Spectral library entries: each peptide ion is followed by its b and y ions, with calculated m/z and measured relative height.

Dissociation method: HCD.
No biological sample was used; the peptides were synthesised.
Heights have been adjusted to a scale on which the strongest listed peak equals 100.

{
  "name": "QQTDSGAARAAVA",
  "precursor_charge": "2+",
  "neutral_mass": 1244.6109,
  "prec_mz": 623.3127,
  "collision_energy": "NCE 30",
  "moz": [257.124, 331.198, 358.172, 487.299, 558.336, 578.789, 629.373, 686.394, 773.426, 888.453, 989.501, 1117.560],
  "relInt": [41, 3, 8, 14, 32, 11, 23, 67, 87, 50, 100, 3],
  "assignment": ["b2", "y4", "b3", "y5", "y6", "b12++", "y7", "y8", "y9", "y10", "y11", "y12"]
}

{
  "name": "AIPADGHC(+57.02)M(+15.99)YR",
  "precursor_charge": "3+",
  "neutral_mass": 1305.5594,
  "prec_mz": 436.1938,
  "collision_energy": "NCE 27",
  "moz": [175.119, 185.128, 323.128, 338.182, 391.657, 420.168, 477.681, 485.218, 513.200, 561.726, 645.248, 782.307, 839.329, 954.356, 1025.393],
  "relInt": [6, 19, 2, 5, 7, 18, 33, 4, 57, 100, 18, 2, 7, 12, 5],
  "assignment": ["y1", "b2", "y4++", "y2", "y5++", "y6++", "y7++", "y3", "y8++", "y9++", "y4", "y5", "y6", "y7", "y8"]
}

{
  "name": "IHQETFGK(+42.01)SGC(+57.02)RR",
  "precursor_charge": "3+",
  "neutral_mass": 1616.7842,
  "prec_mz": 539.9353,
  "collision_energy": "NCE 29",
  "moz": [251.150, 379.209, 505.253, 555.777, 620.299, 684.328, 752.857],
  "relInt": [21, 3, 2, 6, 20, 100, 6],
  "assignment": ["b2", "b3", "y8++", "y9++", "y10++", "y11++", "y12++"]
}

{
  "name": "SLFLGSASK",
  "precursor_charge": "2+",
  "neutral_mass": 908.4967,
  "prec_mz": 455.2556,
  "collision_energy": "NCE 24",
  "moz": [147.113, 201.123, 234.145, 305.182, 348.192, 355.198, 392.214, 411.740, 449.235, 461.276, 562.320, 709.388],
  "relInt": [2, 69, 2, 2, 27, 27, 3, 3, 51, 3, 39, 100],
  "assignment": ["y1", "b2", "y2", "y3", "b3", "y7++", "y4", "y8++", "y5", "b4", "y6", "y7"]
}

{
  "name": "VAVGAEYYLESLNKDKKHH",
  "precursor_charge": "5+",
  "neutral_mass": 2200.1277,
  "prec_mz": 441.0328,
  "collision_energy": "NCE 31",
  "moz": [156.077, 171.113, 270.181, 275.166, 293.136, 327.203, 369.540, 396.727, 398.240, 412.555, 421.231, 450.249, 453.749, 504.604, 510.291, 527.282, 549.326, 553.807, 558.958, 618.328, 664.353, 674.870, 690.346, 756.402, 792.448, 906.490, 1106.607],
  "relInt": [100, 21, 4, 10, 11, 13, 2, 3, 13, 2, 4, 11, 10, 7, 7, 9, 6, 41, 1, 50, 6, 29, 2, 7, 2, 3, 1],
  "assignment": ["y1", "b2", "b3", "y4++", "y2", "b4", "y9+++", "y6++", "b5", "y10+++", "y3", "y11+++", "y7++", "y12+++", "y8++", "b6", "y4", "y9++", "y13+++", "y10++", "y5", "y11++", "b7", "y12++", "y6", "y7", "y9"]
}

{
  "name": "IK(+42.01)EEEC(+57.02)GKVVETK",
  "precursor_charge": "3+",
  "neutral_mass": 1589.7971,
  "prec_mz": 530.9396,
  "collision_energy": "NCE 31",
  "moz": [147.113, 248.160, 284.197, 377.203, 413.239, 460.747, 476.271, 508.740, 525.268, 542.282, 558.274, 575.340, 589.790, 654.311, 671.325, 672.329, 703.435, 739.364, 760.456, 920.487, 1049.530, 1115.540, 1178.572, 1307.615],
  "relInt": [12, 41, 26, 7, 5, 10, 9, 2, 11, 2, 7, 11, 17, 79, 2, 2, 1, 100, 12, 11, 8, 1, 9, 2],
  "assignment": ["y1", "y2", "b2", "y3", "b3", "y8++", "y4", "b8++", "y9++", "b4", "b9++", "y5", "y10++", "y11++", "b5", "b11++", "y6", "y12++", "y7", "y8", "y9", "b9", "y10", "y11"]
}

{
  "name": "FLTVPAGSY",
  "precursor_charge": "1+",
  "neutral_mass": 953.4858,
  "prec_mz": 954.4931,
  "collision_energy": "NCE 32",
  "moz": [182.081, 261.160, 269.113, 326.135, 362.207, 397.172, 494.225, 593.293, 773.419],
  "relInt": [5, 15, 3, 5, 22, 5, 100, 5, 2],
  "assignment": ["y1", "b2", "y2", "y3", "b3", "y4", "y5", "y6", "b8"]
}

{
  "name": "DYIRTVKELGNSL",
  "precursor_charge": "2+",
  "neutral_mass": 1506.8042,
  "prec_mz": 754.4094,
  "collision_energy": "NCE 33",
  "moz": [132.102, 219.134, 279.098, 333.177, 390.198, 392.182, 438.751, 503.282, 548.283, 558.822, 559.814, 588.325, 615.364, 632.325, 645.346, 649.330, 688.862, 696.896, 748.399, 760.420, 859.488, 876.494, 960.536, 1005.536, 1116.637, 1118.620, 1175.642, 1229.721, 1289.685],
  "relInt": [15, 72, 47, 11, 9, 7, 1, 50, 31, 4, 28, 29, 5, 11, 44, 22, 39, 31, 100, 15, 4, 55, 4, 57, 6, 29, 23, 2, 5],
  "assignment": ["y1", "y2", "b2", "y3", "y4", "b3", "b7++", "y5", "b4", "y10++", "b9++", "b10++", "y11++", "y6", "b11++", "b5", "b12++", "y12++", "b6", "y7", "y8", "b7", "y9", "b8", "y10", "b9", "b10", "y11", "b11"]
}

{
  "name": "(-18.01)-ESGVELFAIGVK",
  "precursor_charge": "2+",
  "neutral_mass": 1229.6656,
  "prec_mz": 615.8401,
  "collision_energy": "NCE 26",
  "moz": [147.113, 246.181, 303.203, 355.161, 416.287, 484.204, 487.324, 597.288, 634.392, 744.356, 747.476, 815.393, 876.519, 928.477, 985.499],
  "relInt": [16, 4, 38, 61, 16, 51, 34, 25, 79, 13, 79, 12, 100, 2, 3],
  "assignment": ["y1", "y2", "y3", "b4", "y4", "b5", "y5", "b6", "y6", "b7", "y7", "b8", "y8", "b9", "b10"]
}

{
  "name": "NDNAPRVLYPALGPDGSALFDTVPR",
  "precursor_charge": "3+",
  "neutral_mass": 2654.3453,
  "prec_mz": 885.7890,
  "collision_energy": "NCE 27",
  "moz": [175.119, 230.077, 272.172, 344.120, 371.240, 384.193, 415.157, 440.735, 472.288, 522.267, 570.793, 587.315, 606.312, 637.822, 662.854, 666.333, 691.365, 722.875, 734.383, 767.379, 806.920, 825.915, 847.467, 869.431, 880.464, 888.452, 904.950, 918.504, 961.492, 1005.536, 1035.026, 1043.527, 1062.558, 1121.105, 1156.624, 1177.585, 1211.617, 1213.645, 1274.638, 1324.701, 1331.659, 1381.722, 1444.743, 1515.780, 1612.833],
  "relInt": [6, 8, 45, 6, 10, 3, 10, 5, 27, 19, 18, 25, 23, 77, 10, 47, 14, 15, 55, 6, 40, 5, 52, 4, 42, 8, 4, 35, 3, 19, 2, 100, 31, 8, 2, 15, 57, 12, 60, 65, 61, 51, 6, 3, 4],
  "assignment": ["y1", "b2", "y2", "b3", "y3", "b7++", "b4", "b8++", "y4", "b9++", "b10++", "y5", "b11++", "y12++", "b12++", "y13++", "b13++", "y14++", "y6", "b7", "y16++", "b16++", "y7", "b17++", "b8", "y17++", "b18++", "y8", "b19++", "y9", "b20++", "b9", "y10", "y21++", "y22++", "y11", "b11", "y23++", "y12", "b12", "y13", "b13", "y14", "y15", "y16"]
}

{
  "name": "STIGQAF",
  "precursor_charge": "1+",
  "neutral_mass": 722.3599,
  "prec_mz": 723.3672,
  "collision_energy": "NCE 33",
  "moz": [166.086, 189.087, 237.123, 302.171, 359.193, 365.182, 487.251, 535.287, 558.288],
  "relInt": [100, 55, 96, 30, 74, 38, 42, 30, 47],
  "assignment": ["y1", "b2", "y2", "b3", "b4", "y3", "b5", "y5", "b6"]
}

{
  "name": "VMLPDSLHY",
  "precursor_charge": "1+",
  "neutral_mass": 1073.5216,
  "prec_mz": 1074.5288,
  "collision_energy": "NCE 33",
  "moz": [231.116, 319.140, 344.200, 432.224, 519.256, 634.283, 643.312, 731.336, 756.396, 844.420, 893.455, 975.460],
  "relInt": [22, 100, 8, 12, 17, 5, 14, 72, 7, 18, 21, 3],
  "assignment": ["b2", "y2", "b3", "y3", "y4", "y5", "b6", "y6", "b7", "y7", "b8", "y8"]
}

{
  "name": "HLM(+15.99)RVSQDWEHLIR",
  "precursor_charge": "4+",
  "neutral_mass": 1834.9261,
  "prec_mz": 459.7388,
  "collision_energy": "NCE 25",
  "moz": [175.119, 251.150, 269.677, 288.203, 401.287, 427.238, 479.223, 492.240, 529.268, 538.346, 566.963, 585.280, 649.801, 667.389],
  "relInt": [12, 25, 75, 25, 88, 75, 50, 100, 50, 75, 88, 38, 75, 12],
  "assignment": ["y1", "b2", "y4++", "y2", "y3", "y6++", "b11+++", "b8++", "y12+++", "y4", "y13+++", "b9++", "b10++", "y5"]
}